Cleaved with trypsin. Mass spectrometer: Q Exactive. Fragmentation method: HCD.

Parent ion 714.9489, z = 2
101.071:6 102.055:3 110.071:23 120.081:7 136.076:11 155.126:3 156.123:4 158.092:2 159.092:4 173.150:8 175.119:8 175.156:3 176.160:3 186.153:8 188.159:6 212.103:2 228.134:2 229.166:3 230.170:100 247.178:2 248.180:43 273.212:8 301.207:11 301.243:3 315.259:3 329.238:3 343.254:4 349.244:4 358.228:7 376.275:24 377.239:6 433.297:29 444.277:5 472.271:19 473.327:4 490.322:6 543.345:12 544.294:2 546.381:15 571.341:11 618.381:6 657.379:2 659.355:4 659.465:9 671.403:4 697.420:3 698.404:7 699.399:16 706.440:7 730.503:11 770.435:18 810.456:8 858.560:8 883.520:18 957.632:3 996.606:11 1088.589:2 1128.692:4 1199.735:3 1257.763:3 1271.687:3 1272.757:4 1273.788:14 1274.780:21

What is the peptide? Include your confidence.
[TMT6plex]-AGNVQALIGK[TMT6plex]
Match confidence: secure, 99%

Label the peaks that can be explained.
- 376.275: y1
- 433.297: y2
- 546.381: y3
- 659.465: y4
- 730.503: y5
- 858.560: y6
- 957.632: y7
- 1128.692: y9
- 301.207: b1
- 358.228: b2
- 472.271: b3
- 571.341: b4
- 699.399: b5
- 770.435: b6
- 883.520: b7
- 996.606: b8
- 273.212: a1
- 444.277: a3
- 543.345: a4
- 671.403: a5
- 706.440: prec-NH3 2+
- 101.071: immonium Q
- 230.170: tag ion

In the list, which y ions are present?
y1, y2, y3, y4, y5, y6, y7 and y9.

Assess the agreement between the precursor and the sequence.
The calculated m/z is 714.9506, so the error is -2.3 ppm.

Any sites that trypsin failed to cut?
The peptide contains none.